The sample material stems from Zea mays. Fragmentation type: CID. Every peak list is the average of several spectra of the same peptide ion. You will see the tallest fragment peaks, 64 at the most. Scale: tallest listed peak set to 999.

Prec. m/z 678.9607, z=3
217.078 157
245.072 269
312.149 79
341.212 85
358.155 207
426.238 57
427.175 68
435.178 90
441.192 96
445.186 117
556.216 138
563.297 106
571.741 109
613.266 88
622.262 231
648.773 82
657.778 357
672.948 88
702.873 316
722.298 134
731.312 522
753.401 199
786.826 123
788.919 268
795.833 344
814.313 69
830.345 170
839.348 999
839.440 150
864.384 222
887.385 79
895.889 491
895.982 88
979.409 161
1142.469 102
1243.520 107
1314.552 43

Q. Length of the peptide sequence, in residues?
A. Number of residues: 18.

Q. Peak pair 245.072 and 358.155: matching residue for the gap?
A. They sit 113.083 apart, and that matches leucine or isoleucine (L/I) (residue mass 113.084).

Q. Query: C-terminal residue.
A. Lysine, written K.

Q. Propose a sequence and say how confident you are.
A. DELSEFATYDGEDHAAHK
Probability correct: 99%

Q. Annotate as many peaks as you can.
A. 217.08 is a2 | 245.07 is b2 | 358.16 is b3 | 426.24 is y4 | 427.18 is b4-H2O | 435.18 is internal SEFA | 445.19 is b4 | 556.22 is b5-H2O | 563.30 is y5 | 571.74 is y10 2+ | 622.26 is y11 2+ | 648.77 is y12-H2O 2+ | 657.78 is y12 2+ | 672.95 is precursor-H2O 3+ | 731.31 is y13 2+ | 786.83 is y14-H2O 2+ | 795.83 is y14 2+ | 830.35 is y15-H2O 2+ | 839.35 is y15 2+ | 864.38 is y8 | 895.89 is y16 2+ | 979.41 is y9 | 1142.47 is y10 | 1243.52 is y11 | 1314.55 is y12

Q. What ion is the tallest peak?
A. Identity of m/z 839.348: y15 2+ - the last 15 residues (SEFATYDGEDHAAHK), charge 2+.

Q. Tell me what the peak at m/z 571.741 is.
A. Ion: y10 2+. m/z: 571.741. Corresponds to the last 10 residues (YDGEDHAAHK), charge 2+.

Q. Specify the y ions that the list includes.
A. y4, y5, y8, y9, y10, y11, y12, y13, y14, y15 and y16.

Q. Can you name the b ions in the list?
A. b2, b3 and b4.